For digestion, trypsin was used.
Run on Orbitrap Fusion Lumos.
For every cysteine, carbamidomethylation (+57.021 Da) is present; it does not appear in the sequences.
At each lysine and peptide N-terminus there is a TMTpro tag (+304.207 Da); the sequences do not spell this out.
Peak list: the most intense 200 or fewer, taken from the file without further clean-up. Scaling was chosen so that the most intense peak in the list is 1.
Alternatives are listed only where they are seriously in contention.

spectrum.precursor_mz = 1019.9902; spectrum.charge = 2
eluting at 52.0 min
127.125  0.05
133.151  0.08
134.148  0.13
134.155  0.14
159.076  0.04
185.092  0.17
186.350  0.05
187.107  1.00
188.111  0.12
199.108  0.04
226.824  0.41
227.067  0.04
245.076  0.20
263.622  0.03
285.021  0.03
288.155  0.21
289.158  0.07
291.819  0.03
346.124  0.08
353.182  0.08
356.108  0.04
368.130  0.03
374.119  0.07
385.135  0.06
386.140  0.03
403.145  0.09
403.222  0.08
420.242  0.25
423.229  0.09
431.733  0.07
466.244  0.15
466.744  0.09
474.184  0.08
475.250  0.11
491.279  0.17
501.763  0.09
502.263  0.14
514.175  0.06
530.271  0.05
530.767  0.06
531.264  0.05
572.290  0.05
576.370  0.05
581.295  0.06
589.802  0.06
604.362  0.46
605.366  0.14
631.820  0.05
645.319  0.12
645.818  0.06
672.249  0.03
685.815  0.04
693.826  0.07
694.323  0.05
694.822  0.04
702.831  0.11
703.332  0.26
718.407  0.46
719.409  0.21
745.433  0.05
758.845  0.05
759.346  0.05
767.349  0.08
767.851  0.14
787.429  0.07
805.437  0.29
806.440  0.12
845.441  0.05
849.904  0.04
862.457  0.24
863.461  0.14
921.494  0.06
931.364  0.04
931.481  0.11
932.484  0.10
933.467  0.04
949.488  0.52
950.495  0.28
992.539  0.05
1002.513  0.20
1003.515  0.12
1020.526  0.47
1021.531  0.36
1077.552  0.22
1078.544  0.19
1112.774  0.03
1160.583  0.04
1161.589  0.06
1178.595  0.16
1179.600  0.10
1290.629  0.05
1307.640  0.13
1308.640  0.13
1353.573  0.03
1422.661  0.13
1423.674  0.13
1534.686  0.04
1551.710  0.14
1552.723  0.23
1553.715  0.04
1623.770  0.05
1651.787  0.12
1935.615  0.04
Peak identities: {"187.11": "y2", "949.49": "b7", "604.36": "b3", "718.41": "b4", "805.44": "b5", "950.50": "b7 13C", "420.24": "b1", "862.46": "b6", "1552.72": "b13 13C", "1077.55": "b9", "719.41": "b4 13C", "288.16": "y3", "245.08": "ED internal", "1002.51": "b8-H2O", "491.28": "b2", "1178.60": "b10", "605.37": "b3 13C", "134.16": "reporter ion", "863.46": "b6 13C", "1551.71": "b13", "134.15": "reporter ion", "1423.67": "b12 13C", "1422.66": "b12", "1307.64": "b11", "1308.64": "b11 13C", "806.44": "b5 13C", "188.11": "y2 13C", "1003.52": "b8-H2O 13C", "931.48": "b7-H2O", "1179.60": "b10 13C", "932.48": "b7-H2O 13C", "403.15": "GTED internal", "346.12": "TED internal", "133.15": "reporter ion", "787.43": "b5-H2O", "289.16": "y3 13C", "374.12": "EDE internal", "921.49": "a7", "127.13": "reporter ion", "576.37": "a3", "356.11": "EDE-H2O internal", "1534.69": "b13-NH3", "159.08": "SA internal", "199.11": "TP internal", "1553.72": "b13 13C2", "1160.58": "b10-H2O", "227.07": "ED-H2O internal"}
Candidate sequences:
#1 DALNSGSAGTEDEVTTPA (confidence 99%)
Modifications: only the fixed ones | Monoisotopic mass: 2037.9663 Da | Precursor mass error: -0.2 ppm | Cleavages seen: 14 of 17 | Specificity: one end was not made by the enzyme | Stretches of unproven order: A8-G9, V14-T15, P17-A18